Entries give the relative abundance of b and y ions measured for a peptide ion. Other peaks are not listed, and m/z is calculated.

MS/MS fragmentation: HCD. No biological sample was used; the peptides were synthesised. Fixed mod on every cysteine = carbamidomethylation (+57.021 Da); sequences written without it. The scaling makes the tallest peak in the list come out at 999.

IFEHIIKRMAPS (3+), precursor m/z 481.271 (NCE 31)
106.050 60 y1+
203.103 210 y2+
261.160 40 b2+
274.140 20 y3+
458.276 20 y8++
526.805 340 y9++
561.281 50 y5+
591.327 300 y10++
620.355 60 b10++
640.345 50 b5+
664.861 999 y11++
689.376 110 y6+
802.460 200 y7+
915.544 130 y8+
1052.603 20 y9+

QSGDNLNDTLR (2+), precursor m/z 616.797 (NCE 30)
175.119 250 y1+
216.098 160 b2+
273.119 20 b3+
288.203 120 y2+
388.146 10 b4+
389.251 370 y3+
504.278 370 y4+
618.321 999 y5+
731.405 400 y6+
845.448 420 y7+
960.474 110 y8+
1017.496 579 y9+
1104.528 240 y10+

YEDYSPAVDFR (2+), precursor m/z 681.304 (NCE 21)
175.119 20 y1+
293.113 549 b2+
322.187 170 y2+
352.690 20 y6++
408.140 390 b3+
437.214 150 y3+
535.251 10 y9++
536.283 40 y4+
571.203 140 b4+
599.772 30 y10++
607.320 30 y5+
658.235 310 b5+
704.373 999 y6+
791.405 539 y7+
826.325 20 b7+
925.394 60 b8+
954.468 190 y8+
1040.421 40 b9+
1069.495 599 y9+
1198.537 40 y10+

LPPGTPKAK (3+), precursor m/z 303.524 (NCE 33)
147.113 340 y1+
211.144 100 b2+
218.150 470 y2+
222.152 50 y4++
346.245 160 y3+
349.713 330 y7++
398.240 110 y8++
443.298 999 y4+
544.345 140 y5+
601.367 579 y6+
698.420 330 y7+

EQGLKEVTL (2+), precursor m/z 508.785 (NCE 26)
132.102 999 y1+
233.150 769 y2+
258.108 170 b2+
315.130 30 b3+
332.218 20 y3+
443.237 80 b8++
444.263 20 y8++
556.309 20 b5+
589.356 230 y5+
685.352 60 b6+
702.440 50 y6+
759.461 639 y7+
784.420 280 b7+
885.468 500 b8+

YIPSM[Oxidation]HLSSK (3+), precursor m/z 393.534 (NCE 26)
147.113 30 y1+
234.145 40 y2+
277.155 80 b2+
321.177 60 y3+
359.681 10 y6++
403.197 60 y7++
434.261 20 y4+
451.724 999 y8++
508.266 20 y9++
571.320 40 y5+
718.355 40 y6+
805.387 100 y7+